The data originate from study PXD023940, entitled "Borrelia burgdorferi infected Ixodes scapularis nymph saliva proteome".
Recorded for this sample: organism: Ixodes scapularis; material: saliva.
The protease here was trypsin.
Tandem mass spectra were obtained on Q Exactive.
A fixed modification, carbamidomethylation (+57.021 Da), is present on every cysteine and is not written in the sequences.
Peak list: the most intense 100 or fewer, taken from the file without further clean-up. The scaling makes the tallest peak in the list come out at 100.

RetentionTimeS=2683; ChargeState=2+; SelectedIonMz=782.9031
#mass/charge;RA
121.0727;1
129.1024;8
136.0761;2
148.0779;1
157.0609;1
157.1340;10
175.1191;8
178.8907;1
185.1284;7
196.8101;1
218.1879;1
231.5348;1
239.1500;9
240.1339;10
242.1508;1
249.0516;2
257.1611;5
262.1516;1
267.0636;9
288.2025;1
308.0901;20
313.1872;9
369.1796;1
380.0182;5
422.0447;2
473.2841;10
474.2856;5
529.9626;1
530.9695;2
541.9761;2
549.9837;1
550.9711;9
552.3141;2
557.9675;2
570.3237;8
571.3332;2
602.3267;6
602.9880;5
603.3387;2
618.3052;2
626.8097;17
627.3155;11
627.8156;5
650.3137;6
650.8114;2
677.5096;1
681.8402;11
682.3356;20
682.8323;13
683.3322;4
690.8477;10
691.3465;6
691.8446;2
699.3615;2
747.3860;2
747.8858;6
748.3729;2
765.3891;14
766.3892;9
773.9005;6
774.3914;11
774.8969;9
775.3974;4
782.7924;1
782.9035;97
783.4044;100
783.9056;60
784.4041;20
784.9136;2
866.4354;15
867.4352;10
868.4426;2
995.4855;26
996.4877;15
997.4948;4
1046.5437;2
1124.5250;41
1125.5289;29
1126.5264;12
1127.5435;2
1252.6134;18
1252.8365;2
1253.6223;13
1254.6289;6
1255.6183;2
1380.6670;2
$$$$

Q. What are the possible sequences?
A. ALQKEETYEGQIR, probability 99%

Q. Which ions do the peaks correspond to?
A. 136.0761 is Y immonium | 157.1340 is a2 | 175.1191 is y1 | 185.1284 is b2 | 242.1508 is internal-LQ | 257.1611 is internal-QK | 288.2025 is y2 | 313.1872 is b3 | 473.2841 is y4 | 474.2856 is y4 isotope | 552.3141 is b5-H2O | 570.3237 is b5 | 602.3267 is y5 | 618.3052 is y10-NH3^2 | 626.8097 is y10^2 | 627.3155 is y10^2 isotope | 627.8156 is y10^2 2nd isotope | 681.8402 is y11-H2O^2 | 682.3356 is b6-NH3 | 690.8477 is y11^2 | 691.3465 is y11^2 isotope | 691.8446 is y11^2 2nd isotope | 699.3615 is b6 | 747.3860 is y12^2 | 748.3729 is y6-NH3 | 765.3891 is y6 | 766.3892 is y6 isotope | 773.9005 is precursor-H2O^2 | 774.3914 is precursor-NH3^2 | 774.8969 is precursor-NH3^2 isotope | 775.3974 is precursor-NH3^2 2nd isotope | 782.9035 is precursor^2 | 783.4044 is precursor^2 isotope | 783.9056 is precursor^2 2nd isotope | 784.4041 is precursor^2 3rd isotope | 866.4354 is y7 | 867.4352 is y7 isotope | 868.4426 is y7 2nd isotope | 995.4855 is y8 | 996.4877 is y8 isotope | 997.4948 is y8 2nd isotope | 1124.5250 is y9 | 1125.5289 is y9 isotope | 1126.5264 is y9 2nd isotope | 1252.6134 is y10 | 1253.6223 is y10 isotope | 1254.6289 is y10 2nd isotope | 1380.6670 is y11

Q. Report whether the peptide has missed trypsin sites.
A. Yes, 1; the enzyme did not cut after K4.

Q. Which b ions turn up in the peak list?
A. b2, b3, b5 and b6.

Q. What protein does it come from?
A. Putative tropomyosin (A0A4D5RAX6, Ixodes scapularis), residues 202 to 214.

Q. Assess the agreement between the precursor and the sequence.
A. A theoretical m/z of 782.9019 puts the error at +1.5 ppm.